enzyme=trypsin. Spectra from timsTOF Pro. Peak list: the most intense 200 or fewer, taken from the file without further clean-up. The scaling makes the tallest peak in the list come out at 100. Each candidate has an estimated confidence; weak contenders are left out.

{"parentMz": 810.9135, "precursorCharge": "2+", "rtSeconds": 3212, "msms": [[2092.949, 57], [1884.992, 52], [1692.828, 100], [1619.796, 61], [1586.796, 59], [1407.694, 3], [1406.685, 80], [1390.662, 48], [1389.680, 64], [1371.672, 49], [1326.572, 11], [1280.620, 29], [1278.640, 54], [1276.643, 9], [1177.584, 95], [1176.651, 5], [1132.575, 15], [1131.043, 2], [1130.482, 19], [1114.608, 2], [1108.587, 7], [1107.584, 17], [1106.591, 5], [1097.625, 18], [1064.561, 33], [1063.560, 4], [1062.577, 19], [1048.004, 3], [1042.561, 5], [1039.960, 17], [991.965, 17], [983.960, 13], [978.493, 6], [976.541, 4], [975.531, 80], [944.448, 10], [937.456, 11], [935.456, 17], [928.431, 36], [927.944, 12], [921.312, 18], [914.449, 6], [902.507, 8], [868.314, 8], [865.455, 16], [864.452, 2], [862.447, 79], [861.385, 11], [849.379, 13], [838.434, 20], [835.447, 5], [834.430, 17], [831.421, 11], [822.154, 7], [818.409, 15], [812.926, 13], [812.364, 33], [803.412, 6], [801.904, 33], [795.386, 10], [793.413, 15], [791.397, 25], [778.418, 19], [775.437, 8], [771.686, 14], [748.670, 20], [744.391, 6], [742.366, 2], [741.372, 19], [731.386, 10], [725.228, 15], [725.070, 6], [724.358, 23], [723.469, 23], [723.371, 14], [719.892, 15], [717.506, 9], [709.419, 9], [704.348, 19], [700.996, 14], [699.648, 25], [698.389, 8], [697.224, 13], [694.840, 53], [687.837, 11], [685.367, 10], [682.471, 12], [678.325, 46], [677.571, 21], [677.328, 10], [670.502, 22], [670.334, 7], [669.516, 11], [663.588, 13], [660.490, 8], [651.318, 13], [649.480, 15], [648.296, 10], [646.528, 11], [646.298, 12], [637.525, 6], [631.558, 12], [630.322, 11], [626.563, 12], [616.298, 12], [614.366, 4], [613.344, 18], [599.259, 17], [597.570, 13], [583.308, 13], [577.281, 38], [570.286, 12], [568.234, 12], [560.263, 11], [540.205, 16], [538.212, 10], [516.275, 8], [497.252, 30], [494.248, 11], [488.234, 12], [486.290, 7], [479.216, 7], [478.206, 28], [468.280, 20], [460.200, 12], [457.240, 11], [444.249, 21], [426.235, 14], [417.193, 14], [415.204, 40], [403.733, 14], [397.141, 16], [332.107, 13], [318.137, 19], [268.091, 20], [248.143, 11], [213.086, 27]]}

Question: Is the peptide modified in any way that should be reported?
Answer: No.

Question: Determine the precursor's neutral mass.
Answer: The expression (m/z − 1.00728) × 2 evaluates to 1619.812 Da.

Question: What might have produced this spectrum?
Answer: TIQTDSLAITVDDTK [99%]

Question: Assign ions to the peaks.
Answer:
y_11: 1177.584
y_13: 1406.685
y_9: 975.531
y_8: 862.447
y_13-NH3: 1389.680
y_12: 1278.640
y_13-H2O 2+: 694.840
y_6: 678.325
y_5: 577.281
precursor-H2O 2+: 801.904
y_4: 478.206
y_7: 791.397
b_4: 444.249
y_10: 1062.577
b_7-H2O: 741.372
int. TDSL: 417.193
b_4-H2O: 426.235
int. DDT: 332.107
b_6: 646.298
y_4-H2O: 460.200
y_5-NH3: 560.263
y_9 isotope: 976.541
y_13 isotope: 1407.694
b_7-NH3: 742.366

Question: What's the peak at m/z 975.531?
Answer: m/z 975.531 = y_9; the last 9 residues (LAITVDDTK), charge 1+.

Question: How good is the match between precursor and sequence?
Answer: Compared with the calculated m/z (810.9200), the error amounts to -8.0 ppm.

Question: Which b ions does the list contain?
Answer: b4 and b6.

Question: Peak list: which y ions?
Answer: y4, y5, y6, y7, y8, y9, y10, y11, y12 and y13.